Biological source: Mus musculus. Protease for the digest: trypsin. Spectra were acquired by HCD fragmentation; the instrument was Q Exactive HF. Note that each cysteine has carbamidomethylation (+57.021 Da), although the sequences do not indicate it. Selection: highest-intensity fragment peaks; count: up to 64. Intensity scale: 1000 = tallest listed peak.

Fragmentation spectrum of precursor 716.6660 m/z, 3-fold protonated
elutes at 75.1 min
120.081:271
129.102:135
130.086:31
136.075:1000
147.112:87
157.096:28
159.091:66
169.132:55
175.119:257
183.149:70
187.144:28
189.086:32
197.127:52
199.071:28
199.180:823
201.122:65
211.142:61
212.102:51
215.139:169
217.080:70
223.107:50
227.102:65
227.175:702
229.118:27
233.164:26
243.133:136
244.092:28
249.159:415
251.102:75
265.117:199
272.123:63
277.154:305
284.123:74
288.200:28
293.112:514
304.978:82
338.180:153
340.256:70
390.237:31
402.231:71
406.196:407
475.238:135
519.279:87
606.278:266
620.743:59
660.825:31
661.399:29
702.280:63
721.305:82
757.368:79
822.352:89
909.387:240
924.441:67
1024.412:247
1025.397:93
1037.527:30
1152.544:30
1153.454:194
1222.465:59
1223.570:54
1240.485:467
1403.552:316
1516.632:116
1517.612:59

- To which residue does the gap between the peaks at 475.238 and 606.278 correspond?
  Gap 131.040: methionine (M), residue mass 131.040.

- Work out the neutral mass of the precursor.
  Neutral mass: 2146.976 Da; formula: (m/z − 1.00728) × 3.

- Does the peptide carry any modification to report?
  Negative.

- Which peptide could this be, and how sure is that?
  ILIYELYSEDSTDMHYR (prob. 99%)

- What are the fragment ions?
  175.119 y1, 338.180 y2, 475.238 y3, 606.278 y4, 721.305 y5, 822.352 y6, 909.387 y7, 1024.412 y8, 1153.454 y9, 1240.485 y10, 620.743 y10++, 1403.552 y11, 702.280 y11++, 1516.632 y12, 227.175 b2, 340.256 b3, 1222.465 y10-H2O, 199.180 a2, 189.086 internal ST, 199.071 internal SE-H2O, 215.139 internal EL-CO, 217.080 internal SE, 223.107 internal YS-CO, 243.133 internal EL, 249.159 internal IY-CO, 251.102 internal YS, 265.117 internal YE-CO, 277.154 internal IY, 293.112 internal YE, 390.237 internal LIY, 406.196 internal IYE, 519.279 internal LIYE, 136.075 Y immonium

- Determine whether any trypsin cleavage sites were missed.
  None present.

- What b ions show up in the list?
  b2 and b3.

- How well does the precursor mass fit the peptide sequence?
  Theoretical m/z = 716.6700, thus error = -5.6 ppm.

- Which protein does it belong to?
  Intraflagellar transport protein 122 homolog (Ift122, Q6NWV3), residues 350 to 366.